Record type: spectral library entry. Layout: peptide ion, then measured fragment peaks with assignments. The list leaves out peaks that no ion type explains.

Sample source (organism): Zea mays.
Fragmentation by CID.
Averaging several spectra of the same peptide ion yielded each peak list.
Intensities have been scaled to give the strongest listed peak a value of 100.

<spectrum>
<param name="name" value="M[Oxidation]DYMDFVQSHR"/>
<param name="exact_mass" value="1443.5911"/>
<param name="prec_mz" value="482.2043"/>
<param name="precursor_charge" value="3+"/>
<mz>279.089 295.148 312.170 362.129 382.173 387.197 394.139 399.205 426.126 493.211 509.255 510.231 527.260 608.193 608.321 609.302 626.328 672.190 755.259 773.396 791.255 801.249 819.251 854.320 870.406 871.385 888.420</mz>
<I>4 8 10 9 7 8 6 39 11 19 6 25 100 17 6 8 37 27 27 9 8 3 7 6 7 7 25</I>
<ion>"int. DY" "y2-NH3" "y2" "b3-CH4SO" "y3-NH3" "y6^2" "int. MDF" "y3" "b3" "int. MDFV" "y4-H2O" "y8^2" "y4" "b5-CH4SO" "y5-H2O" "y5-NH3" "y5" "b5" "b6-CH4SO" "y6" "a6" "b6-H2O" "b6" "b7-CH4SO" "y7-H2O" "y7-NH3" "y7"</ion>
</spectrum>
Estimated confidence: 0.90
Competing matches: MDYM[Oxidation]DFVQSHR - 0.05